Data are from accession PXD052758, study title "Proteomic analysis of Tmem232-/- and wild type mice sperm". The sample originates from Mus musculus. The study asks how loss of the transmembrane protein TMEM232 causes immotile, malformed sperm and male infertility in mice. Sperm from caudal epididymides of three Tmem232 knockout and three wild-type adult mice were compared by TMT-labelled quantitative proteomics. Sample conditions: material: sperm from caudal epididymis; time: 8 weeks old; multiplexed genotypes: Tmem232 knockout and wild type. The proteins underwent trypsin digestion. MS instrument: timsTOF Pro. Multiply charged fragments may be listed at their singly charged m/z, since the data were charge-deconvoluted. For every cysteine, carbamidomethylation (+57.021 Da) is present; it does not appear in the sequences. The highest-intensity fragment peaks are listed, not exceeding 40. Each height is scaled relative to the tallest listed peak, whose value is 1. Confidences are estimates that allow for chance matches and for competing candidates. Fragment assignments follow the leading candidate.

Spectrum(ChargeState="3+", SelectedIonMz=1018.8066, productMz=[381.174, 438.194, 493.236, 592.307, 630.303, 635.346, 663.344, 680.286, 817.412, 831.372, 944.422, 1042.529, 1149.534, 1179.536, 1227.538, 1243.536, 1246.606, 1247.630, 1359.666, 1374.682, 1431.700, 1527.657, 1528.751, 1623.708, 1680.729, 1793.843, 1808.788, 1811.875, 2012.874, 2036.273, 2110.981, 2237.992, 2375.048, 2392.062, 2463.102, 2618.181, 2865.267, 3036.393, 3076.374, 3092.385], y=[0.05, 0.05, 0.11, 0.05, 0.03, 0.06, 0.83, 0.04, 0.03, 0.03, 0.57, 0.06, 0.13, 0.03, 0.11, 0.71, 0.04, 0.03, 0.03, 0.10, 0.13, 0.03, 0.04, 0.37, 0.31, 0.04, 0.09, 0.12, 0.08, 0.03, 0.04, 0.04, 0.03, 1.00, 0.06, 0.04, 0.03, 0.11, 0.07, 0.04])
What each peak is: 630.303 y6 | 831.372 y9 | 944.422 y10 | 1243.536 y13 | 1623.708 y17 | 1680.729 y18 | 1808.788 y19 | 2012.874 y21 | 2237.992 y23 | 2392.062 y25 | 2463.102 y26 | 592.307 b7 | 663.344 b8 | 817.412 b10 | 1042.529 b12 | 1246.606 b14 | 1374.682 b15 | 1431.700 b16 | 1528.751 b17 | 1811.875 b20 | 2110.981 b23 | 1179.536 y13-CH4SO | 2375.048 y25-NH3 | 1793.843 b20-H2O | 635.346 a8 | 381.174 internal-PPGE
Leading candidate: GLP[Oxidation]GPPGAPGPQGFQGPPGEP[Oxidation]GEP[Oxidation]GGSGPM[Oxidation]GPR [doubtful]; GLPGPP[Oxidation]GAPGPQGFQGPPGEP[Oxidation]GEP[Oxidation]GGSGPM[Oxidation]GPR [doubtful]; GLP[Oxidation]GPPGAPGPQGFQGPPGEP[Oxidation]GEP[Oxidation]GGSGP[Oxidation]MGPR [doubtful]; GLP[Oxidation]GPPGAPGPQGFQGPPGEP[Oxidation]GEP[Oxidation]GGSGPMGP[Oxidation]R [doubtful]